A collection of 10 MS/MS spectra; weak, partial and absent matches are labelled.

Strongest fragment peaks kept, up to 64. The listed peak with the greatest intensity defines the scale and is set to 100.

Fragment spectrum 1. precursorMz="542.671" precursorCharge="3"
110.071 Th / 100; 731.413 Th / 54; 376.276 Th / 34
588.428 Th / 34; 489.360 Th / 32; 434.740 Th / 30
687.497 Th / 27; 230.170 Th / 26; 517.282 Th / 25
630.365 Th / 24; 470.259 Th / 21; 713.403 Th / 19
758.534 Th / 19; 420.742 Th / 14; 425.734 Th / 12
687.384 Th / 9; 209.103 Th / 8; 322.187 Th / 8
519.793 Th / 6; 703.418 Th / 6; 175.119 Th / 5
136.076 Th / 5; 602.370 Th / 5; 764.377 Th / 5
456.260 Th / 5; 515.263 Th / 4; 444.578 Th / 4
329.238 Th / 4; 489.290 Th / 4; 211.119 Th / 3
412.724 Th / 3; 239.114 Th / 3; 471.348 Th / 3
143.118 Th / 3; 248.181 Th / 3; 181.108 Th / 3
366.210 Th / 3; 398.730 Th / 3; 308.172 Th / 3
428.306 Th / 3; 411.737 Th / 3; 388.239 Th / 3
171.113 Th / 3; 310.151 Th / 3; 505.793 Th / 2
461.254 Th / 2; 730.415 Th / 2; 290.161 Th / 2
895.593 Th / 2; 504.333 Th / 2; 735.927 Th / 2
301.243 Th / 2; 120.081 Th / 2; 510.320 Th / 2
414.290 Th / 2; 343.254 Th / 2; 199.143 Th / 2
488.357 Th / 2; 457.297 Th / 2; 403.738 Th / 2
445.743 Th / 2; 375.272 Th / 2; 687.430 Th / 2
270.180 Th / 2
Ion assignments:
376.276: y1
489.360: y2
588.428: y3
687.497: y4
758.534: y5
895.593: y6
388.239: b2
517.282: b3
630.365: b4
731.413: b5
434.740: b6^2
470.259: b7^2
519.793: b8^2
471.348: y2-H2O
713.403: b5-H2O
425.734: b6-H2O^2
461.254: b7-H2O^2
489.290: a3
602.370: a4
703.418: a5
143.118: int AV-CO
171.113: int AV
181.108: int HA-CO
199.143: int VV
209.103: int HA
211.119: int TH-CO
239.114: int TH
270.180: int AVV
308.172: int HAV
310.151: int THA
110.071: imm. H
230.170: whole tag
Ranked matches:
1) [+229.1629]-GTEITHAVVIK[+229.1629] (high)

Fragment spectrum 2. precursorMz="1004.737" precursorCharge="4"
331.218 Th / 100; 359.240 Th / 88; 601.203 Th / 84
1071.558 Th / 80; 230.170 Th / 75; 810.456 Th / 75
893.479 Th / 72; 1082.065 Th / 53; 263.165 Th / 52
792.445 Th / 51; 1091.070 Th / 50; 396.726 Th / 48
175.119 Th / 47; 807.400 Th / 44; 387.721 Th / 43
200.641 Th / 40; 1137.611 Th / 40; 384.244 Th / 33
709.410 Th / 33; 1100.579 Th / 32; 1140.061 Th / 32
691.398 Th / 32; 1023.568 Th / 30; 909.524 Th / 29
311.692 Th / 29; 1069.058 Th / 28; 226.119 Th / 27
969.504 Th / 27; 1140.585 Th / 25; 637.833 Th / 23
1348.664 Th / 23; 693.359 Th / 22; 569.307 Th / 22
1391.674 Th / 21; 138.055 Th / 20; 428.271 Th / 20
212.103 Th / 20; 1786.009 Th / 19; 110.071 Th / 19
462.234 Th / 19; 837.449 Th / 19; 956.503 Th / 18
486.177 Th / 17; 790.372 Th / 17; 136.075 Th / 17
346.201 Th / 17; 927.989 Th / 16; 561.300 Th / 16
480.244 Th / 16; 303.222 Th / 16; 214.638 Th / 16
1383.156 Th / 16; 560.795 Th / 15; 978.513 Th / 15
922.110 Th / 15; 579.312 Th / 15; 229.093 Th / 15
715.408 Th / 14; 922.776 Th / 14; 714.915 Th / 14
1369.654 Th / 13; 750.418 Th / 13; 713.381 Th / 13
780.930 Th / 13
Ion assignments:
175.119: y1
359.240: y3
750.418: y6
837.449: y7
1071.558: y9
714.915: y10^2
893.479: y13^2
1140.061: y17^2
331.218: b1
428.271: b2
709.410: b5
810.456: b6
909.524: b7
1023.568: b8
1137.611: b9
956.503: y8-H2O
927.989: y14-H3PO4^2
978.513: y15-H3PO4^2
1091.070: y17-H3PO4^2
691.398: b5-H2O
792.445: b6-H2O
303.222: a1
212.103: int NP
226.119: int PQ
229.093: int NN
480.244: int PPPST
486.177: int PGGC[+57.0215]N
579.312: int PPPSTV
601.203: int PGGC[+57.0215]ND
110.071: imm. H
136.075: imm. Y
230.170: whole tag
Ranked matches:
1) [+229.1629]-TPPPSTVNNPGGC[+57.0215]NDPQTS[+79.9663]PEMK[+229.1629]PHSYLDAIR (high)

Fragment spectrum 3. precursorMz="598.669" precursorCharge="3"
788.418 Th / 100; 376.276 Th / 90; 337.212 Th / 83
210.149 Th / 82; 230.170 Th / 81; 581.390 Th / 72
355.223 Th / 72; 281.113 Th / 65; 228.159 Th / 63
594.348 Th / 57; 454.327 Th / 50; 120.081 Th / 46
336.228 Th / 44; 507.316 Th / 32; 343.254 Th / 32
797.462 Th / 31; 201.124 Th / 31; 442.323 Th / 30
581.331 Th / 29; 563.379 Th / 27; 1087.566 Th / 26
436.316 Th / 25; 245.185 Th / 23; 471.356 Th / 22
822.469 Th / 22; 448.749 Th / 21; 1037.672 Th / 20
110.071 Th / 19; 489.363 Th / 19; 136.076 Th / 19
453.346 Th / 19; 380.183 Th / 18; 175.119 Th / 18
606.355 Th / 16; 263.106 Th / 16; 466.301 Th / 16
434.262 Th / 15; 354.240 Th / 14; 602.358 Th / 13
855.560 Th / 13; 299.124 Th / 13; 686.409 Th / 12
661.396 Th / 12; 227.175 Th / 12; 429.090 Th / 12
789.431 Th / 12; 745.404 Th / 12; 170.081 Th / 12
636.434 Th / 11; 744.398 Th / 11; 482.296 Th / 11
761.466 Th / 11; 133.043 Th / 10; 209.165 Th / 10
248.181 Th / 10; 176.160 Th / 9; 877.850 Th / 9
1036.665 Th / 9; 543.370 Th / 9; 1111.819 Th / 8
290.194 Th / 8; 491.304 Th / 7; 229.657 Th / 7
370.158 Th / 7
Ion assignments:
376.276: y1
507.316: y2
594.348: y3
343.254: b1
442.323: b2
602.358: b3
788.418: b5
1087.566: b8
133.043: imm. C(cam)
230.170: whole tag
Ranked matches:
1) [+229.1629]-LVC[+57.0215]ADIADISMK[+229.1629] (high)

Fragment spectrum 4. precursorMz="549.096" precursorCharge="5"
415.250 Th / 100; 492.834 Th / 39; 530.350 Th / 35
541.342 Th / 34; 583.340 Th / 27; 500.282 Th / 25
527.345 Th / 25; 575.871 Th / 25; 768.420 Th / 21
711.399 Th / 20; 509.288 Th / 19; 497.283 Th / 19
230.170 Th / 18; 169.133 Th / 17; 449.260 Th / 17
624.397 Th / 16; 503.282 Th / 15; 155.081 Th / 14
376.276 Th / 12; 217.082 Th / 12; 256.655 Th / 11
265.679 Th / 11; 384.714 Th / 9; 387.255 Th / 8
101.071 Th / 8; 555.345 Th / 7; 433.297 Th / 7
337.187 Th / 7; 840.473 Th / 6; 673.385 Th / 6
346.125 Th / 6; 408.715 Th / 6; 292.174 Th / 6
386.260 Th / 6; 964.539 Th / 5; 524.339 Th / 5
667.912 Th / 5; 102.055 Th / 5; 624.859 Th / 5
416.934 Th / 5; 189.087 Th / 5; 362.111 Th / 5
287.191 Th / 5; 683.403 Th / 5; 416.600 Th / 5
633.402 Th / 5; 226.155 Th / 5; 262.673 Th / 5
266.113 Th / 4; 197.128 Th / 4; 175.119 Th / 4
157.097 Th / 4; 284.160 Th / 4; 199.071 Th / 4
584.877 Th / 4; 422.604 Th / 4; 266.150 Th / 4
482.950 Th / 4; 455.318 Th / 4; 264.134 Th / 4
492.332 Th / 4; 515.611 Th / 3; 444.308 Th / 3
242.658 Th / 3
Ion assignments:
376.276: y1
433.297: y2
530.350: y3
265.679: y3^2
444.308: y4^2
492.834: y5^2
624.859: y7^2
673.385: y8^2
449.260: y8^3
287.191: b1
415.250: b2
583.340: b4
711.399: b5
768.420: b6
964.539: b8
527.345: y6-H3PO4^2
575.871: y7-H3PO4^2
624.397: y8-H3PO4^2
667.912: y9-H3PO4^2
840.473: y12-H3PO4^2
387.255: a2
555.345: a4
683.403: a5
155.081: int GP
169.133: int PV-CO
189.087: int SE-CO
197.128: int PV
199.071: int SE-H2O
217.082: int SE
266.150: int PVS-H2O
284.160: int PVS
346.125: int SEE
362.111: int PPS[+79.9663]
455.318: int PK[+229.1629]
101.071: imm. Q
102.055: imm. E
230.170: whole tag
Ranked matches:
1) [+229.1629]-GQPAQGPVSEESPPS[+79.9663]PK[+229.1629]PGK[+229.1629] (high)

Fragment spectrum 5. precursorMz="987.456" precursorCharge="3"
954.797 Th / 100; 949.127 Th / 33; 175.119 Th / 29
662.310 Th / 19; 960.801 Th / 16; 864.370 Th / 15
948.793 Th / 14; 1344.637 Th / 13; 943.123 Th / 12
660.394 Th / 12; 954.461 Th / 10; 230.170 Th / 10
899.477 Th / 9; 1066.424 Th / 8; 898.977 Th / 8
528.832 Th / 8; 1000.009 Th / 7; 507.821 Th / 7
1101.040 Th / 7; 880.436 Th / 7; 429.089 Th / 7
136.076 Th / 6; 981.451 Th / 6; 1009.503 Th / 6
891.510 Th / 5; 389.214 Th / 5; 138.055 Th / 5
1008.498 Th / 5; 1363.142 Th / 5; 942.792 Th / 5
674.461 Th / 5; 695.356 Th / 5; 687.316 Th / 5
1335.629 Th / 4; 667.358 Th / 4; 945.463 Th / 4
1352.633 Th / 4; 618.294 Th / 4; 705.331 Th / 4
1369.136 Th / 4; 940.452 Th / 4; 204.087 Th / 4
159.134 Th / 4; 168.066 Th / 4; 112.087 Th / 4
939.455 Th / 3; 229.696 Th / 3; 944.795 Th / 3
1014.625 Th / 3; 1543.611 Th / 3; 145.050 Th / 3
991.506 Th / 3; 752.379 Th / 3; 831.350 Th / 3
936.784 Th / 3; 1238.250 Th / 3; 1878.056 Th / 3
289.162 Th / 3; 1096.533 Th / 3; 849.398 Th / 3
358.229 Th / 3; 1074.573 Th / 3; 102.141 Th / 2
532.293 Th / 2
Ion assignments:
175.119: y1
389.214: y3
662.310: y6
864.370: y8
1066.424: y10
1543.611: y15
674.461: b2
528.832: b5^2
660.394: b8-H3PO4^2
898.977: b13-H3PO4^2
939.455: b13-NH3^2
1000.009: b15-H3PO4^2
1101.040: b17-H3PO4^2
1344.637: b22-H3PO4^2
954.797: parent-H3PO4^3
981.451: parent-H2O^3
112.087: imm. R-NH3
230.170: whole tag
899.477: b13-H3PO4^2 M+1
Ranked matches:
1) [+229.1629]-SK[+229.1629]PERPPS[+79.9663]TSSSDSDSDSGEVDR (medium)

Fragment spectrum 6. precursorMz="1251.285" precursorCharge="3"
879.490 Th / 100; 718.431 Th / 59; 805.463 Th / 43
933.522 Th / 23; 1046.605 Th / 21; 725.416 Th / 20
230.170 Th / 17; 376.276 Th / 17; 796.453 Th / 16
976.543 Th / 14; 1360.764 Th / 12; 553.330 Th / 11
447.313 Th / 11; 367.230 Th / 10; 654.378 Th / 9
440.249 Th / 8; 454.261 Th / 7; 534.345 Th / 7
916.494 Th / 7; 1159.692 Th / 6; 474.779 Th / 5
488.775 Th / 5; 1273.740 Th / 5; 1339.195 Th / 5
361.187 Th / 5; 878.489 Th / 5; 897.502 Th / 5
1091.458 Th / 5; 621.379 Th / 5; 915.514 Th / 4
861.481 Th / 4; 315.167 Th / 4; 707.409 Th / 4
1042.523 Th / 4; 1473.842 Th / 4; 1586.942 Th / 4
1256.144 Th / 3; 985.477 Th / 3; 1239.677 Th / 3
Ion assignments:
376.276: y1
447.313: y2
534.345: y3
621.379: y4
718.431: y5
805.463: y6
933.522: y7
1046.605: y8
1159.692: y9
1273.740: y10
1360.764: y11
1473.842: y12
1586.942: y13
367.230: b1
454.261: b2
553.330: b3
654.378: b4
725.416: b5
796.453: b6
915.514: y7-H2O
916.494: y7-NH3
1339.195: y25-H3PO4^2
707.409: b5-H2O
879.490: b7-H3PO4
440.249: b7-H3PO4^2
976.543: b8-H3PO4
488.775: b8-H3PO4^2
315.167: int LSN
230.170: whole tag
Ranked matches:
1) [+229.1629]-HSVTAAT[+79.9663]PPPS[+79.9663]PTSGESGDLLSNLLQSPSSAK[+229.1629] (low)
2) [+229.1629]-HSVTAAT[+79.9663]PPPSPTSGES[+79.9663]GDLLSNLLQSPSSAK[+229.1629] (very low)
3) [+229.1629]-HSVTAAT[+79.9663]PPPSPTS[+79.9663]GESGDLLSNLLQSPSSAK[+229.1629] (very low)
4) [+229.1629]-HSVTAATPPPS[+79.9663]PTSGES[+79.9663]GDLLSNLLQSPSSAK[+229.1629] (very low)
Same sequence; the site is what is uncertain.

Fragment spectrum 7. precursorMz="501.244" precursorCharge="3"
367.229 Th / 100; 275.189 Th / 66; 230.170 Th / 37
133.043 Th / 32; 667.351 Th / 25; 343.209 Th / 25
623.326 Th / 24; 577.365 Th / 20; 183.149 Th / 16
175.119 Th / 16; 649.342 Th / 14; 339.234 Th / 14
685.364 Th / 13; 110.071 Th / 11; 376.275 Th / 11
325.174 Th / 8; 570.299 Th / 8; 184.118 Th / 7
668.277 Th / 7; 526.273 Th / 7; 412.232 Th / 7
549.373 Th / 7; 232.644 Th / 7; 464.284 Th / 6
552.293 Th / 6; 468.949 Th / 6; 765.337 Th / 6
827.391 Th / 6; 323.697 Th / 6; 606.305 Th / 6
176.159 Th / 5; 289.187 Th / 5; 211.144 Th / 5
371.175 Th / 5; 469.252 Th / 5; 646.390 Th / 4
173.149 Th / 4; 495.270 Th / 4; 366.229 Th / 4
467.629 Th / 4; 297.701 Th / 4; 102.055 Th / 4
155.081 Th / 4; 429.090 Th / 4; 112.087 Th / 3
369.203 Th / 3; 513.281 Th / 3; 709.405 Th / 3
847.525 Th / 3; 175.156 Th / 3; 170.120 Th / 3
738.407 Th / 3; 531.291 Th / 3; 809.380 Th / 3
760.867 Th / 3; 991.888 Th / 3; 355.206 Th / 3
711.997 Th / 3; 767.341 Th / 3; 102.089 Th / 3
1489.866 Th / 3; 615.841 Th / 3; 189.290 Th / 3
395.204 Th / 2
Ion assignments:
175.119: y1
343.209: y3
668.277: y6
765.337: y7
367.229: b1
184.118: b1^2
464.284: b2
232.644: b2^2
577.365: b3
289.187: b3^2
369.203: b4^2
412.232: y4-H3PO4
513.281: y5-H3PO4
570.299: y6-H3PO4
667.351: y7-H3PO4
827.391: y8-H3PO4
339.234: a1
549.373: a3
155.081: int PG
183.149: int PL-CO
211.144: int PL
371.175: int PLC[+57.0215]
110.071: imm. H
112.087: imm. R-NH3
133.043: imm. C(cam)
230.170: whole tag
Ranked matches:
1) [+229.1629]-HPLC[+57.0215]PGTS[+79.9663]PAR (high)

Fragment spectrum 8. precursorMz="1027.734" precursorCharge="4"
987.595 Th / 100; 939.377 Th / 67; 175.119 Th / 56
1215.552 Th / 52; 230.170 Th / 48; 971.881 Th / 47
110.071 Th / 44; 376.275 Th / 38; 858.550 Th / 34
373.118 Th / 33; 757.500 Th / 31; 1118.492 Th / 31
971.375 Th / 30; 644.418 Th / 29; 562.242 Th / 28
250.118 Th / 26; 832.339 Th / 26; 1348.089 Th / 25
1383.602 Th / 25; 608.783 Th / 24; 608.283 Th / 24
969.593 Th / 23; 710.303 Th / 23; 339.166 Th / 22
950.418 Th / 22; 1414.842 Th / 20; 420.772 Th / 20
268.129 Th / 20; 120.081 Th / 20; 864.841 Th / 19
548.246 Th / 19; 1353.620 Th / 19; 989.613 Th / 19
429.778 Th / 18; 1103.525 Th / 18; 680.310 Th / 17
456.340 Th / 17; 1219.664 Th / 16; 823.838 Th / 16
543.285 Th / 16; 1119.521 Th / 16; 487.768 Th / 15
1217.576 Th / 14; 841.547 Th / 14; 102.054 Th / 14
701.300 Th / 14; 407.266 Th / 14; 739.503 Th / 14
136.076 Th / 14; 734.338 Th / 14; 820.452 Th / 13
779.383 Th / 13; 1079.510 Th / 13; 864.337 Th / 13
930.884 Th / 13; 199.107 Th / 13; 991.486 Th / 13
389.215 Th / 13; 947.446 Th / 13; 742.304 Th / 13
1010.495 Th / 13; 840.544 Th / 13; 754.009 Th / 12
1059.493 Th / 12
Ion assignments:
175.119: y1
389.215: y3
734.338: y6
950.418: y8
1118.492: y10
1215.552: y11
608.283: y11^2
456.340: b2
644.418: b4
757.500: b5
858.550: b6
987.595: b7
739.503: b5-H2O
840.544: b6-H2O
969.593: b7-H2O
373.118: int PC[+57.0215]D
407.266: int PPLV
680.310: int PC[+57.0215]DPPL
102.054: imm. E
230.170: whole tag
608.783: y11^2 M+1
Ranked matches:
1) [+229.1629]-LLSTITEPTSAAPC[+57.0215]DPPLVEETSSS[+79.9663]PPASEESEVDR (very low)
2) [+229.1629]-LLSTITEPTS[+79.9663]AAPC[+57.0215]DPPLVEETSSSPPASEESEVDR (very low)
3) [+229.1629]-LLSTITEPT[+79.9663]SAAPC[+57.0215]DPPLVEETSSSPPASEESEVDR (very low)
4) [+229.1629]-LLSTITEPTSAAPC[+57.0215]DPPLVEETS[+79.9663]SSPPASEESEVDR (very low)
Same sequence; the site is what is uncertain.

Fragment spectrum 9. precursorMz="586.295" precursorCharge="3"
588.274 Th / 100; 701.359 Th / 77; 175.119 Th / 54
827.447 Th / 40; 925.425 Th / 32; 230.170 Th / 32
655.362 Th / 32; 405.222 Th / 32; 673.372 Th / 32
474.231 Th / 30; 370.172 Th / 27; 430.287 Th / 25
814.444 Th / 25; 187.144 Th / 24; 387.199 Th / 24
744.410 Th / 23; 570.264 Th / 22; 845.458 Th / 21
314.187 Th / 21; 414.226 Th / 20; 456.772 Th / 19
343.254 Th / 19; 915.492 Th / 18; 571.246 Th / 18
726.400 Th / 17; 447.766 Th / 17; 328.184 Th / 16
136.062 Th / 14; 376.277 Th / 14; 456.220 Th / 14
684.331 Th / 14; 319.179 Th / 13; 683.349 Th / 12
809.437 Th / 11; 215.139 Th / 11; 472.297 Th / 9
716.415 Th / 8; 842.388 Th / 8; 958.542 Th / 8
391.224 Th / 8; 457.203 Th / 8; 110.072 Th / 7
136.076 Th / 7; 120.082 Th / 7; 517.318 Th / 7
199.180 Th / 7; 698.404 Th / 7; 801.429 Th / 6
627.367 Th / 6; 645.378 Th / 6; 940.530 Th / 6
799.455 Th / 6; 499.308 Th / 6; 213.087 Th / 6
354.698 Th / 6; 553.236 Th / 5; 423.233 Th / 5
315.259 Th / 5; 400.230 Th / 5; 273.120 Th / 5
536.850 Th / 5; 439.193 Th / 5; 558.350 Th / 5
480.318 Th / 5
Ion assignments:
175.119: y1
387.199: y3
474.231: y4
588.274: y5
701.359: y6
814.444: y7
915.492: y8
343.254: b1
430.287: b2
517.318: b3
842.388: b6
273.120: y2-NH3
370.172: y3-NH3
456.220: y4-H2O
457.203: y4-NH3
570.264: y5-H2O
571.246: y5-NH3
683.349: y6-H2O
684.331: y6-NH3
499.308: b3-H2O
673.372: b5-H3PO4
744.410: b6-H3PO4
845.458: b7-H3PO4
925.425: b7-H2O
958.542: b8-H3PO4
315.259: a1
187.144: int TL-CO
213.087: int PD
215.139: int TL
230.170: whole tag
Ranked matches:
1) [+229.1629]-LSSS[+79.9663]SATLLNSPDR (low)
2) [+229.1629]-LSSSS[+79.9663]ATLLNSPDR (low)
Same sequence; the site is what is uncertain.

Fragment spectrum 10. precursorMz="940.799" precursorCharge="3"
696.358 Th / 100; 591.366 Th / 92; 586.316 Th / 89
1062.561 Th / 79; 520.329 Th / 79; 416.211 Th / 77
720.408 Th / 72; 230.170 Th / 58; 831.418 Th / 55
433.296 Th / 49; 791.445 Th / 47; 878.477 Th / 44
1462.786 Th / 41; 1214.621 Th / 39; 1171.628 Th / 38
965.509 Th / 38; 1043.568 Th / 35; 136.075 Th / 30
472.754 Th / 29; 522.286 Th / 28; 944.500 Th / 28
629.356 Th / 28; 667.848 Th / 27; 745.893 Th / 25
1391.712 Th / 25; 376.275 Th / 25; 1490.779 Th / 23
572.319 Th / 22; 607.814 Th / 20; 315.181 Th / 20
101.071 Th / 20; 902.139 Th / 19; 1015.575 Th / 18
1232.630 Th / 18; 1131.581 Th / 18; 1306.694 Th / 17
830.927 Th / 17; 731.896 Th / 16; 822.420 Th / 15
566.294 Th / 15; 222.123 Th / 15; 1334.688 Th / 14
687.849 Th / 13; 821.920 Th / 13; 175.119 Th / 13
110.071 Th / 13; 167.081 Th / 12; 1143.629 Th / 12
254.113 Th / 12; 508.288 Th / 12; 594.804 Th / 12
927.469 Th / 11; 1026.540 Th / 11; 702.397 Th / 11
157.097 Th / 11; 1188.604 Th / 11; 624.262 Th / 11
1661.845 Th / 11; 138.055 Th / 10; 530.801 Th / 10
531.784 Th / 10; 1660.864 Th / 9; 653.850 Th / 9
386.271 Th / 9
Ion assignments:
376.275: y1
433.296: y2
520.329: y3
591.366: y4
720.408: y5
791.445: y6
878.477: y7
965.509: y8
1062.561: y9
531.784: y9^2
386.271: b1
629.356: b3
315.181: b3^2
831.418: b5
416.211: b5^2
944.500: b6
472.754: b6^2
1043.568: b7
522.286: b7^2
1171.628: b8
586.316: b8^2
1334.688: b9
667.848: b9^2
1391.712: b10
696.358: b10^2
1490.779: b11
745.893: b11^2
702.397: y5-H2O
1131.581: y10-H3PO4
566.294: y10-H3PO4^2
1232.630: y11-H3PO4
927.469: b6-NH3
1026.540: b7-NH3
687.849: b10-NH3^2
830.927: b13-H3PO4^2
1015.575: a7
1143.629: a8
1306.694: a9
1462.786: a11
157.097: int GV
101.071: imm. Q
136.075: imm. Y
230.170: whole tag
Ranked matches:
1) [+229.1629]-RQDSDLVQYGVTS[+79.9663]PSSAEASGK[+229.1629] (high)

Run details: Origin (species): Rattus norvegicus. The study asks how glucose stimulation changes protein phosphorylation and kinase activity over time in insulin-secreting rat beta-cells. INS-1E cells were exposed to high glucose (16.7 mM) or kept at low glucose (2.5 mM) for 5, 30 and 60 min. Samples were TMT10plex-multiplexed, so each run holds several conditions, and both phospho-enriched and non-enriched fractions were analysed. For digestion, trypsin was used. Analysis was carried out on LTQ Orbitrap Elite.